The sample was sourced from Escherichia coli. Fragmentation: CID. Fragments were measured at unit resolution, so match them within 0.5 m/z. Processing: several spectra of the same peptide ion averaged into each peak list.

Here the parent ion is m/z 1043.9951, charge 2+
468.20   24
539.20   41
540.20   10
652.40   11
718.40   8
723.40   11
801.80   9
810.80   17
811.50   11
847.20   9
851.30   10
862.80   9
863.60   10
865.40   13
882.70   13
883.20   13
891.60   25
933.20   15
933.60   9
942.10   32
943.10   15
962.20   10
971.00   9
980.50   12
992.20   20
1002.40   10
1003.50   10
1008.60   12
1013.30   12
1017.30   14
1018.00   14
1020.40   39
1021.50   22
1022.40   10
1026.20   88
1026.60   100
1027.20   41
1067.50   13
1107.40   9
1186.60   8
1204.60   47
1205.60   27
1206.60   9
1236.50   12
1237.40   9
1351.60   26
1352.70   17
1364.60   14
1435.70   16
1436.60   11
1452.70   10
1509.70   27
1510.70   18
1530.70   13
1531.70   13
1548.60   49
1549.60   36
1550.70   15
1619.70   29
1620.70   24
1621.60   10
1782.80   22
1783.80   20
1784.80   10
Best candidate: GFTGSQGTFHSEQAIAYGTK (0.99)
PTMs: none
Matched intensity: 56%
Protein match: Succinate--CoA ligase [ADP-forming] subunit alpha (sucD, P0AGE9)
Residues: 15-34
Marked peaks: 468.20 y4; 539.20 y5; 540.20 y5 13C; 652.40 y6; 723.40 y7; 851.30 y8; 862.80 y16^2; 865.40 b9-18; 891.60 y17^2; 942.10 y18^2; 971.00 b19^2; 980.50 y9; 1002.40 b10-18; 1020.40 b10; 1021.50 b10 13C; 1067.50 y10; 1107.40 b11; 1204.60 y11; 1205.60 y11 13C; 1236.50 b12; 1237.40 b12 13C; 1351.60 y12; 1352.70 y12 13C; 1364.60 b13; 1435.70 b14 or y13-17; 1452.70 y13; 1509.70 y14; 1510.70 y14 13C; 1530.70 b15-18; 1531.70 b15-18 13C; 1548.60 b15; 1549.60 b15 13C; 1619.70 b16; 1782.80 b17; 1783.80 b17 13C